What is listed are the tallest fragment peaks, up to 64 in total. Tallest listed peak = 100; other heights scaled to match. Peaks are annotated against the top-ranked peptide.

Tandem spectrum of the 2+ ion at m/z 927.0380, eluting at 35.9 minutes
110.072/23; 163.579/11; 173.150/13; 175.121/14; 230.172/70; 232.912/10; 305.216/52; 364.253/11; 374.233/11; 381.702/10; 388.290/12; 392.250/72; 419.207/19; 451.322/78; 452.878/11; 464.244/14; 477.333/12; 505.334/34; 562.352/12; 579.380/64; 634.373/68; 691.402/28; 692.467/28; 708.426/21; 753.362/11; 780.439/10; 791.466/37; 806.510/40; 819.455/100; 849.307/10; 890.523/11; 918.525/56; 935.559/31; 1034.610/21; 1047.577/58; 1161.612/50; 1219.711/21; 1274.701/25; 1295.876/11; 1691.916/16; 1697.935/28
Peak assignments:
y1: 451.322
y2: 579.380
y3: 692.467
y4: 806.510
y5: 935.559
y6: 1034.610
y8: 1219.711
b1: 392.250
b2: 505.334
b3: 634.373
b4: 691.402
b5: 819.455
b6: 918.525
b7: 1047.577
b8: 1161.612
b9: 1274.701
y2-NH3: 562.352
a1: 364.253
a2: 477.333
a5: 791.466
tag ion: 305.216
Peptide call: [+304.2071]-SLEGQVENLQK[+304.2071]
Match probability: 99%
Mods: a TMTpro tag on the N-terminus and a TMTpro tag on K11
Elemental formula: C68[13C]14H139N17[15N]4O26
Monoisotopic mass: 1852.0551 Da
Precursor error: +3.4 ppm
Source protein: Nucleoprotein TPR (Tpr, F6ZDS4)
Protein positions: 1566-1576
Taxon: Mus musculus
Neutral mass: 1852.061 Da

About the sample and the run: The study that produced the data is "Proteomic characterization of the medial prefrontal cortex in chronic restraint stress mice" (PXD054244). The biological material was derived from Mus musculus. Sample details: material: medial prefrontal cortex. The digest was prepared with trypsin. The instrument used was Orbitrap Fusion Lumos.